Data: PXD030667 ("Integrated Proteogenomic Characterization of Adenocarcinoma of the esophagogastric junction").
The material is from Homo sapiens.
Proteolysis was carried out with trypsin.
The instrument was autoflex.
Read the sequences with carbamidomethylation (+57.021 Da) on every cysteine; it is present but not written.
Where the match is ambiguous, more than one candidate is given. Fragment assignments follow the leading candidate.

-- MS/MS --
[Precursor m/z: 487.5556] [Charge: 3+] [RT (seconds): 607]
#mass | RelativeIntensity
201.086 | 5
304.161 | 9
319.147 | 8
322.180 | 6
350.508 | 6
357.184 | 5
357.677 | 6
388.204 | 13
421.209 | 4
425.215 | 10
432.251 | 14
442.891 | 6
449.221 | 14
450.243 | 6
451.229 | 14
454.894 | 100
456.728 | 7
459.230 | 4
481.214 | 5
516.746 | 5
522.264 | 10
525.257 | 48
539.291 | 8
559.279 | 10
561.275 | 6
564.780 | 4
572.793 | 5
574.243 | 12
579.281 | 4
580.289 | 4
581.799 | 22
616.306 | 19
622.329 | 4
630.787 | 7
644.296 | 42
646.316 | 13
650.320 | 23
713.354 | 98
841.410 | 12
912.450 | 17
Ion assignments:
- y2, 304.161
- y3, 432.251
- y9^2+, 574.243
- y10^2+, 630.787
- b2, 201.086
- b4, 451.229
- b5, 522.264
- b6, 650.320
- y5-H3PO4, 616.306
- y6-H3PO4, 713.354
- y6-H3PO4^2+, 357.184
- y7-H3PO4, 841.410
- y7-H3PO4^2+, 421.209
- y8-H3PO4, 912.450
- y8-H3PO4^2+, 456.728
- y9-H3PO4^2+, 525.257
- y10-H3PO4^2+, 581.799
- y11-H3PO4^2+, 646.316
- a6, 622.329
- parent-H3PO4^3+, 454.894
- IHAQ internal, 450.243
Rank 1: AEIHAQPS[Phospho]DKER
ID confidence: 99%
Lower-ranked matches: none close
PTMs: phosphorylation on S8; Formula: C57H94N19O24P; Theoretical neutral mass: 1459.6457 Da; Precursor mass error: -0.5 ppm; Share of listed intensity explained: 73%; Residues the ladder does not order: A1-E2, P7-D9, E11-R12